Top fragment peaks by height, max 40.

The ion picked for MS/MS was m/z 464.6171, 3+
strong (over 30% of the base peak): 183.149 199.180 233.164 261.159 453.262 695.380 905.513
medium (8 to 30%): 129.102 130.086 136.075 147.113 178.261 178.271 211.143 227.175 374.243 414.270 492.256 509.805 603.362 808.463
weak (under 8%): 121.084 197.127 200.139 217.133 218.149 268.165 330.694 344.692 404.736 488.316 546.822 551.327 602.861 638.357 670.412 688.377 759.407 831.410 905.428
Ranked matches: {"FLIIPLGSHPVAK": 0.99}
Matched intensity: 83% | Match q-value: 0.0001 | Source protein: Phosphofurin acidic cluster sorting protein 1 (PACS1, A0A2I3N9U9) | Measured neutral mass: 1390.829 Da
Peak assignments: {"y1-18": 129.102, "y1-17": 130.086, "y1": 147.113, "internal-IP-28": 183.149, "internal-PV": 197.127, "internal-LI-28": 199.180, "y2-18": 200.139, "internal-IP": 211.143, "y2": 218.149, "internal-LI": 227.175, "a2": 233.164, "b2": 261.159, "internal-PLG": 268.165, "b3": 374.243, "y8^2": 404.736, "y4": 414.270, "y9^2": 453.262, "internal-PLGSH": 492.256, "y10^2": 509.805, "y5": 551.327, "y6": 638.357, "y7": 695.380, "y8": 808.463, "y9": 905.513}

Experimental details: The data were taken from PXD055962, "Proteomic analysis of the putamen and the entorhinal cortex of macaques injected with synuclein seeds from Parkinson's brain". Experimental condition: organism: Papio (baboon). Cleavage enzyme: trypsin. The instrument was Orbitrap Fusion Lumos, and the fragmentation method was HCD.